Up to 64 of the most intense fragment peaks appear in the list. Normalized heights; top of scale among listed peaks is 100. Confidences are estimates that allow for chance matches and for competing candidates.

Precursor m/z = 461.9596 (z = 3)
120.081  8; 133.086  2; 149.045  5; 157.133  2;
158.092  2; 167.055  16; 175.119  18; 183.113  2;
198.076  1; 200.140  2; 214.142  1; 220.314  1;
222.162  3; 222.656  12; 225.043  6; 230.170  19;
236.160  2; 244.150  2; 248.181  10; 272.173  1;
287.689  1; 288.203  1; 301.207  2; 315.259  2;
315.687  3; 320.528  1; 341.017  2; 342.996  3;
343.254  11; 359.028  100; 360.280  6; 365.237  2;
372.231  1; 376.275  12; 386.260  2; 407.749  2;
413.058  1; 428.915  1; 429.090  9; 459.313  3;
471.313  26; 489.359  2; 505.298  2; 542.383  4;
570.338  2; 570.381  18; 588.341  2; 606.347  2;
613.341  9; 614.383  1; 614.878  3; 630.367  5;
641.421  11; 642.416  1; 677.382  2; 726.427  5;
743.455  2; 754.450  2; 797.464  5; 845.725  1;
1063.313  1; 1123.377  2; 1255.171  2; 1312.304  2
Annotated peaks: y1 at 175.119, y3++ at 222.656, y5 at 630.367, y5++ at 315.687, y6 at 743.455, y6++ at 372.231, y7++ at 407.749, b1 at 343.254, b2 at 471.313, b3 at 570.381, b4 at 641.421, y1-NH3 at 158.092, y3-NH3++ at 214.142, y5-NH3 at 613.341, y6-NH3 at 726.427, y7-NH3 at 797.464, a1 at 315.259, a3 at 542.383, tag ion at 230.170
What it could be:
1. [+229.1629]-LQVALGELRR: 99%
Modifications: a TMT 6/10/11-plex tag on the N-terminus; Calculated monoisotopic mass: 1382.8561 Da; Matched intensity: 40%; Backbone bonds with an ion: 7 of 9; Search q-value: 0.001; From protein: E3 ubiquitin-protein ligase TRIM21 (TRIM21, P19474); Species: Homo sapiens; Observed mass: 1382.857 Da; Order not shown by the fragments: G6-E7, L8-R9

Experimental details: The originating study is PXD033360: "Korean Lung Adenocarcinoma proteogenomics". Organism: Homo sapiens. The sample: material: lung tissue; clinical group: never-smoker lung adenocarcinoma without EGFR or ALK alteration; extract: tryptic peptides, high-pH reversed-phase fraction, global proteome; fraction: 19. The sample was digested using trypsin. Fragmentation: HCD; instrument: Q Exactive.